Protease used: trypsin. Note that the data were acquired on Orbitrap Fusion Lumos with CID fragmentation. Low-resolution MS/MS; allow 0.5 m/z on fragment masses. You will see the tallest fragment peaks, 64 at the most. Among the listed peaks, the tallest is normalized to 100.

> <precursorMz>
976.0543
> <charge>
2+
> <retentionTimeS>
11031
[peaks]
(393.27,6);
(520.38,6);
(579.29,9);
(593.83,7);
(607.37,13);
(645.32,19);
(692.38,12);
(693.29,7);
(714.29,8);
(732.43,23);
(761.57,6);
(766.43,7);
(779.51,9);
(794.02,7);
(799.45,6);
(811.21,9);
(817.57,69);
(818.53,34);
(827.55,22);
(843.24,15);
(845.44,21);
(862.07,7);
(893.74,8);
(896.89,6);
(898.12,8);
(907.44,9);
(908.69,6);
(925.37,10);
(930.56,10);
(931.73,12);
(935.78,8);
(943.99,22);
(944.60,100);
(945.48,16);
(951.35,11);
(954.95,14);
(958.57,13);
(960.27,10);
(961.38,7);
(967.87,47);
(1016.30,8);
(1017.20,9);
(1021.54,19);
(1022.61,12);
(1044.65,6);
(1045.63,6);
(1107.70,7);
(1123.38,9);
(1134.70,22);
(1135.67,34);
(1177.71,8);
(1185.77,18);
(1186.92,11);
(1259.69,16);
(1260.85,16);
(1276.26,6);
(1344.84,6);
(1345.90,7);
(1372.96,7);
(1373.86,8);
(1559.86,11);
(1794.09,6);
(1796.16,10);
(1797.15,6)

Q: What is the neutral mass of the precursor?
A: The value is 1950.094 Da, the product of (m/z − 1.00728) and 2.

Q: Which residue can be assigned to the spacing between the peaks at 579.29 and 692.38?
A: The separation is 113.09, consistent with leucine or isoleucine (L/I) at residue mass 113.08.

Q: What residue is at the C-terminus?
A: That is lysine (K).

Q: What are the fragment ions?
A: 520.38 y3, 607.37 y4, 817.57 y6, 930.56 y7, 1044.65 y8, 1259.69 y10, 1372.96 y11, 393.27 b1, 579.29 b2, 692.38 b3, 779.51 b4, 907.44 b5, 1021.54 b6, 1134.70 b7, 1344.84 b9, 799.45 y6-H2O, 761.57 b4-H2O, 967.87 precursor-NH3++, 693.29 b3 isotope, 818.53 y6 isotope, 1022.61 b6 isotope, 1260.85 y10 isotope

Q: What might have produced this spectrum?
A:
1. [TMT6plex]-YWLSQNLPISSGK[TMT6plex]	confident, 99%